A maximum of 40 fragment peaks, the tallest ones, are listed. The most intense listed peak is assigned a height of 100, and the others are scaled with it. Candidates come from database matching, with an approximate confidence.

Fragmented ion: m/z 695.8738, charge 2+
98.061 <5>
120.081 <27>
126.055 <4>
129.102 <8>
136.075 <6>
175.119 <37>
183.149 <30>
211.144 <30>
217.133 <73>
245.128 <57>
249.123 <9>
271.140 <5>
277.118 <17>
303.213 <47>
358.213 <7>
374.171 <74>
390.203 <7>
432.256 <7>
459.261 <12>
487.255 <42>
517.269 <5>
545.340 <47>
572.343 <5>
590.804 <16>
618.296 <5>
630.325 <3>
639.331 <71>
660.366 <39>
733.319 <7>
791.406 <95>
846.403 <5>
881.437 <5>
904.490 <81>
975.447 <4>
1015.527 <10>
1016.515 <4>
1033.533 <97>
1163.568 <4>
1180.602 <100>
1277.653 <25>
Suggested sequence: IPFEIMDLEKR
Match confidence: secure, 99%
Modified residues: none
Mass error: +0.3 ppm
Intensity explained: 96%
Backbone bonds with an ion: 10 of 10
Marked peaks:
98.061 <5> none
120.081 <27> imm F
126.055 <4> none
129.102 <8> none
136.075 <6> none
175.119 <37> y1
183.149 <30> a2
211.144 <30> b2
217.133 <73> internal-PF-CO
245.128 <57> internal-PF
249.123 <9> internal-FE-CO
271.140 <5> none
277.118 <17> internal-FE
303.213 <47> y2
358.213 <7> b3
374.171 <74> internal-PFE
390.203 <7> internal-FEI
432.256 <7> y3
459.261 <12> a4
487.255 <42> b4
517.269 <5> y8(2+)
545.340 <47> y4
572.343 <5> none
590.804 <16> y9(2+)
618.296 <5> internal-PFEIM
630.325 <3> y10-H2O(2+)
639.331 <71> y10(2+)
660.366 <39> y5
733.319 <7> internal-PFEIMD
791.406 <95> y6
846.403 <5> b7
881.437 <5> none
904.490 <81> y7
975.447 <4> none
1015.527 <10> y8-H2O
1016.515 <4> y8-NH3
1033.533 <97> y8
1163.568 <4> y9-NH3
1180.602 <100> y9
1277.653 <25> y10

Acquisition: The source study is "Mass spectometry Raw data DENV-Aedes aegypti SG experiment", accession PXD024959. The study covers Aedes aegypti and Dengue virus. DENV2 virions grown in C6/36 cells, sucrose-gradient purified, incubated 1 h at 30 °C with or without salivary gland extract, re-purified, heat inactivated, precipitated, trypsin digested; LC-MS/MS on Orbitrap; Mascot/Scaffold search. Cleavage enzyme: trypsin.